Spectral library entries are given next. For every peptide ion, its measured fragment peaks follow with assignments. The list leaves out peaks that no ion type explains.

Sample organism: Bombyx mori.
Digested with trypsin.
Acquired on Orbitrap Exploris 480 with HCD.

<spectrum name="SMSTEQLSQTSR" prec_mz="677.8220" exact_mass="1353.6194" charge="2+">
<mz_values>158.0942 161.0931 171.0777 175.1205 189.0882 191.0863 203.1043 213.0892 216.1007 219.0813 231.0992 240.0991 258.1113 262.1532 288.1033 300.1199 306.1133 318.1318 346.1776 359.1598 363.2018 389.1513 401.2187 491.2617 518.1912 536.2109 560.2795 561.2661 578.2935 673.3657 691.3788 801.4278 802.4151 819.4383 930.4764 931.4576 948.4815 1031.5156 1049.5300 1118.5433 1119.5397 1136.5625</mz_values>
<intensity_values>4 8 25 23 12 100 6 4 5 54 11 6 9 14 15 12 12 5 4 6 19 13 4 17 5 3 5 5 99 3 71 7 16 79 8 10 58 3 34 8 9 85</intensity_values>
<ion>"y(1)-NH3" "int ST-CO" "int ST-H2O" "y(1)" "int ST" "a(2)" "int TE-CO" "int TE-H2O" "int SQ" "b(2)" "int TE" "int EQ-H2O" "int EQ" "y(2)" "b(3)-H2O" "int STE-H2O" "b(3)" "int STE" "y(3)-NH3" "int TEQ" "y(3)" "b(4)-H2O" "y(7)-H2O²⁺" "y(4)" "b(5)-H2O" "b(5)" "y(5)-H2O" "y(5)-NH3" "y(5)" "y(6)-H2O" "y(6)" "y(7)-H2O" "y(7)-NH3" "y(7)" "y(8)-H2O" "y(8)-NH3" "y(8)" "y(9)-H2O" "y(9)" "y(10)-H2O" "y(10)-NH3" "y(10)"</ion>
</spectrum>
Confidence in the match: high

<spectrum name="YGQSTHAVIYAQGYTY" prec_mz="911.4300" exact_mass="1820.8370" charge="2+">
<mz_values>182.0824 193.0988 221.0932 257.1268 265.1201 283.1308 304.1309 322.1413 349.1529 363.1681 420.1904 428.1835 485.2063 560.7834 613.2665 646.3008 656.2842 674.2954 688.8380 717.3326 727.3182 745.3315 816.4064 827.3774 844.4011 929.4919 957.4865 1092.5555 1120.5450 1191.5897 1319.6461 1376.6705 1539.7219</mz_values>
<intensity_values>40 22 24 17 50 94 14 26 18 12 15 12 19 7 8 8 8 18 11 18 7 58 17 7 99 11 100 7 53 42 19 25 7</intensity_values>
<ion>"y(1)" "a(2)" "b(2)" "int AQG" "y(2)-H2O" "y(2)" "int GYT-H2O" "int GYT" "b(3)" "int YAQ" "int YAQG" "y(3)-H2O" "y(4)-H2O" "b(10)²⁺" "y(5)-H2O" "a(6)" "b(6)-H2O" "b(6)" "b(13)²⁺" "a(7)" "b(7)-H2O" "b(7)" "a(8)" "b(8)-NH3" "b(8)" "a(9)" "b(9)" "a(10)" "b(10)" "b(11)" "b(12)" "b(13)" "b(14)"</ion>
</spectrum>
Confidence in the match: high

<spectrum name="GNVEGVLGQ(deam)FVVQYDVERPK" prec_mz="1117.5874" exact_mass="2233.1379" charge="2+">
<mz_values>155.0464 172.0729 226.1570 229.1202 243.1465 244.1680 271.1418 286.1418 383.1568 400.1824 400.2713 439.1915 440.1814 457.2097 528.2790 538.2663 539.2519 556.2761 628.3845 652.3378 669.3707 698.3943 726.3834 743.4108 839.9594 889.4820 906.4752 907.4752 918.0063 982.5263 1017.5203 1034.5353 1035.5387 1109.0847 1133.6029 1134.6062 1232.6741 1379.7455 1491.7719 1508.7993 1547.8104 1548.8020 1565.8259 1661.8898 1678.9131 1777.9608 1835.0072 1964.0538</mz_values>
<intensity_values>6 33 9 7 6 9 20 14 5 6 14 7 18 12 13 10 23 19 23 12 6 6 6 15 8 6 18 18 6 5 7 25 28 6 30 38 19 22 7 20 6 11 100 6 72 8 23 9</intensity_values>
<ion>"b(2)-NH3" "b(2)" "y(2)-H2O" "int VE" "a(3)" "y(2)" "b(3)" "int VEG" "b(4)-NH3" "b(4)" "y(3)" "b(5)-H2O" "b(5)-NH3" "b(5)" "a(6)" "b(6)-H2O" "b(6)-NH3" "b(6)" "y(5)" "b(7)-NH3" "b(7)" "a(8)" "b(8)" "y(6)" "y(14)²⁺" "y(15)²⁺" "y(7)" "y(7) M+1" "y(16)²⁺" "y(17)²⁺" "y(8)-NH3" "y(8)" "b(19)-H2O²⁺" "precursor-NH3²⁺" "y(9)" "y(9) M+1" "y(10)" "y(11)" "b(14)" "y(12)" "y(13)-H2O" "y(13)-NH3" "y(13)" "y(14)-NH3" "y(14)" "y(15)" "y(16)" "y(17)"</ion>
</spectrum>
Confidence in the match: fairly high

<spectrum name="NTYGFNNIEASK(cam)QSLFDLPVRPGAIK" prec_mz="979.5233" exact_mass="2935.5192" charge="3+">
<mz_values>216.0992 242.1520 342.1822 361.1542 379.1625 419.1621 433.1900 436.1846 475.8147 485.3132 641.4241 837.5378 907.0302 924.4382 942.5533 950.6237 998.5575 1007.0710 1065.6543 1120.6362 1177.6494 1212.7235 1270.7056 1279.7078 1325.8082 1361.2510 1412.8365 1540.8995 1726.0094 1813.0321 1884.1039 2013.1575</mz_values>
<intensity_values>75 8 9 20 14 7 10 16 13 19 11 100 9 7 16 64 11 27 33 11 25 36 16 32 13 12 37 20 7 10 10 12</intensity_values>
<ion>"b(2)" "int GAI" "int NNI" "b(3)-H2O" "b(3)" "b(4)-NH3" "int GFNN" "b(4)" "y(9)²⁺" "y(5)" "y(6)" "y(8)" "y(16)²⁺" "b(8)" "y(17)²⁺" "y(9)" "y(18)-NH3²⁺" "y(18)²⁺" "y(10)" "y(20)²⁺" "y(21)²⁺" "y(11)" "y(23)-H2O²⁺" "y(23)²⁺" "y(12)" "y(24)²⁺" "y(13)" "y(14)" "y(15)" "y(16)" "y(17)" "y(18)"</ion>
</spectrum>
Confidence in the match: fairly high